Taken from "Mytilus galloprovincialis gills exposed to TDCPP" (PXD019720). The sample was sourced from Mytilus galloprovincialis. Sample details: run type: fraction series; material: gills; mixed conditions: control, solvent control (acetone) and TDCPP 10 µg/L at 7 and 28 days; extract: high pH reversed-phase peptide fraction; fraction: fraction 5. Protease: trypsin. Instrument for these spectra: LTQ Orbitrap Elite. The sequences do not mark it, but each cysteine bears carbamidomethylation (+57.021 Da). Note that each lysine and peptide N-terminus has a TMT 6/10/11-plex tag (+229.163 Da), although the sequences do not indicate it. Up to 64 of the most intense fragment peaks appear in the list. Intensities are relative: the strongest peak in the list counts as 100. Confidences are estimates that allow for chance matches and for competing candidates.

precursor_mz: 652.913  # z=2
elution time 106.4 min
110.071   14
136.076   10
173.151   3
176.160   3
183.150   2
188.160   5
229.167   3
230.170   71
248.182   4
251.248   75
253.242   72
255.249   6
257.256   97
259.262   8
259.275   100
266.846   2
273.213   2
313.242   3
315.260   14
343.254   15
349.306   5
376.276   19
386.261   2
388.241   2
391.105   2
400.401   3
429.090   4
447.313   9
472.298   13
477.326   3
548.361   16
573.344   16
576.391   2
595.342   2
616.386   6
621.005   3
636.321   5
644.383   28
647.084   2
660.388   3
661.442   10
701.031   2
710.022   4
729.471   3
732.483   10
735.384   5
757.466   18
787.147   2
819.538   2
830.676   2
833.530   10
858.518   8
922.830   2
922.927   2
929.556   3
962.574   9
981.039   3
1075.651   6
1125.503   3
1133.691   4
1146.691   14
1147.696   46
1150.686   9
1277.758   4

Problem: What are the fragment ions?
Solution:
* 376.276 = y1 +K
* 447.313 = y2 +A
* 548.361 = y3 +T
* 661.442 = y4 +I
* 732.483 = y5 +A
* 833.530 = y6 +T
* 962.574 = y7 +E
* 343.254 = b1 +L
* 472.298 = b2 +E
* 573.344 = b3 +T
* 644.383 = b4 +A
* 757.466 = b5 +I
* 858.518 = b6 +T
* 929.556 = b7 +A
* 315.260 = a1
* 616.386 = a4
* 729.471 = a5
* 230.170 = cleaved tag

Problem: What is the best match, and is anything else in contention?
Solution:
#1 LETAITAK (near certain)

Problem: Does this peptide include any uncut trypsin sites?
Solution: None present.